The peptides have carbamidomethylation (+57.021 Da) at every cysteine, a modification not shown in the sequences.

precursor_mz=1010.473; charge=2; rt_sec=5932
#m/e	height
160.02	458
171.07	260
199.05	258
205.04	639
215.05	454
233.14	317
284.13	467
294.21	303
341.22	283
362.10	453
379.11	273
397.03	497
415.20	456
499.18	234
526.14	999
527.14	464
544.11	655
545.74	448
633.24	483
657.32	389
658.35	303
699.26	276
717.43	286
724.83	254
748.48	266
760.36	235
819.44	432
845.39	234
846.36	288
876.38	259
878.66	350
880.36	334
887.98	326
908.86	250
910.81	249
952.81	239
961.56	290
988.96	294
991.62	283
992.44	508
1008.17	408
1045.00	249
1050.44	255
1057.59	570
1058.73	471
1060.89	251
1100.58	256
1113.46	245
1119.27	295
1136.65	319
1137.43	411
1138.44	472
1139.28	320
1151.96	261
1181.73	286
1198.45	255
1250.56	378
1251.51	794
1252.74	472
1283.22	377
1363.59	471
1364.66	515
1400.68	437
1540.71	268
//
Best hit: (fo)-MGPTELLIEMEDWKGDK (probable)
Bonds covered: 8 of 16
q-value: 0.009
Measured neutral mass: 2018.931 Da
Marked peaks: b_5-H2O (526.14), b_5 (544.11), b_4-H2O (397.03), y_5 (633.24), y_11 (1363.59), b_5-H2O 13C (527.14), b_1 (160.02), b_4 (415.20), y_9 (1137.43), b_6 (657.32), y_10 (1250.56), y_6 (748.48), b_2-H2O (199.05)

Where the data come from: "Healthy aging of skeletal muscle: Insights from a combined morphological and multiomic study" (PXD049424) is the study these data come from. Sample origin: Homo sapiens. Experimental condition: material: skeletal muscle biopsy; clinical group: healthy (no neuromuscular disorder); extract: whole tissue protein lysate, tryptic digest. Proteolysis was carried out with trypsin. Recorded with HCD fragmentation (instrument: Orbitrap Fusion Lumos). The fragment scans are low resolution (about ±0.5 m/z).